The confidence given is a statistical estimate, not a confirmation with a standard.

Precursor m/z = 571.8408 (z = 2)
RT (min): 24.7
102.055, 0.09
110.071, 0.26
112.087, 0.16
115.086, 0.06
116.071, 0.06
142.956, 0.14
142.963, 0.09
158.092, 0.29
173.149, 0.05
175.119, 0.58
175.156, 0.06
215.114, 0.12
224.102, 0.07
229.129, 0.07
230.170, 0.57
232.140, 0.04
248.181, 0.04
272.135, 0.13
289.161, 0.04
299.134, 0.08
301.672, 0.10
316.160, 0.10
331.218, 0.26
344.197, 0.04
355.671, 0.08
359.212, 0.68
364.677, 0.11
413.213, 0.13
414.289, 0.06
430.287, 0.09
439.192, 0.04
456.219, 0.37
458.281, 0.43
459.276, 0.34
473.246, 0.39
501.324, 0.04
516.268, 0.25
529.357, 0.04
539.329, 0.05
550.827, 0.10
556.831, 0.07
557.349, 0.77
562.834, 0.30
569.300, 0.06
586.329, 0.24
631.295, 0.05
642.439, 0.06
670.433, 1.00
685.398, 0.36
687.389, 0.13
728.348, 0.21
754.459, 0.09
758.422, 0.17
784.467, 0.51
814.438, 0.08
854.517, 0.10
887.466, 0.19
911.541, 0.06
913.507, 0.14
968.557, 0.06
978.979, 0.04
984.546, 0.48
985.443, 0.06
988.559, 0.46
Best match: [+229.1629]-EVVLPSGGR
Match probability: 0.99
Molecular formula: C47[13C]4H88N13[15N]O15 | Backbone bonds with an ion: 7 of 8 | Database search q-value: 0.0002
Explained peaks:
102.055, 0.09 = immonium E
110.071, 0.26 = ?
112.087, 0.16 = immonium R-NH3
115.086, 0.06 = ?
116.071, 0.06 = ?
142.956, 0.14 = ?
142.963, 0.09 = ?
158.092, 0.29 = y1-NH3
173.149, 0.05 = ?
175.119, 0.58 = y1
175.156, 0.06 = ?
215.114, 0.12 = y2-NH3
224.102, 0.07 = ?
229.129, 0.07 = ?
230.170, 0.57 = intact tag
232.140, 0.04 = y2
248.181, 0.04 = ?
272.135, 0.13 = y3-NH3
289.161, 0.04 = y3
299.134, 0.08 = int(PSGG)
301.672, 0.10 = ?
316.160, 0.10 = ?
331.218, 0.26 = a1
344.197, 0.04 = ?
355.671, 0.08 = ?
359.212, 0.68 = b1
364.677, 0.11 = ?
413.213, 0.13 = ?
414.289, 0.06 = ?
430.287, 0.09 = a2
439.192, 0.04 = ?
456.219, 0.37 = y5-NH3
458.281, 0.43 = b2
459.276, 0.34 = ?
473.246, 0.39 = y5
501.324, 0.04 = ?
516.268, 0.25 = ?
529.357, 0.04 = a3
539.329, 0.05 = ?
550.827, 0.10 = ?
556.831, 0.07 = ?
557.349, 0.77 = b3
562.834, 0.30 = p-H2O++
569.300, 0.06 = y6-NH3
586.329, 0.24 = y6
631.295, 0.05 = ?
642.439, 0.06 = a4
670.433, 1.00 = b4
685.398, 0.36 = y7
687.389, 0.13 = ?
728.348, 0.21 = ?
754.459, 0.09 = ?
758.422, 0.17 = ?
784.467, 0.51 = y8
814.438, 0.08 = ?
854.517, 0.10 = b6
887.466, 0.19 = ?
911.541, 0.06 = b7
913.507, 0.14 = ?
968.557, 0.06 = b8
978.979, 0.04 = ?
984.546, 0.48 = ?
985.443, 0.06 = ?
988.559, 0.46 = ?
Likely co-fragmented peptide: [+229.1629]-ALSEGAEVPDHFGR, charge 3, m/z 571.96; its peaks: b2 = 414.289, b3 = 501.324, y4 = 516.268, y5 = 631.295, b5 = 687.389, y6 = 728.348, b6 = 758.422, b7 = 887.466

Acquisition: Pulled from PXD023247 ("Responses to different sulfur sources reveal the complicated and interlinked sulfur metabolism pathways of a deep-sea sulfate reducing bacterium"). Taxon: Oceanidesulfovibrio marinus. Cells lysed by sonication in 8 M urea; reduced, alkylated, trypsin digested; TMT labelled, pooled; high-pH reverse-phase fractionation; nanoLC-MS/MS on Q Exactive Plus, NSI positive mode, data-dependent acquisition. Recorded for this sample: run type: fraction series; strain: CS1; material: cells. The digesting enzyme was trypsin. Fragmentation by HCD; spectra measured on Q Exactive Plus.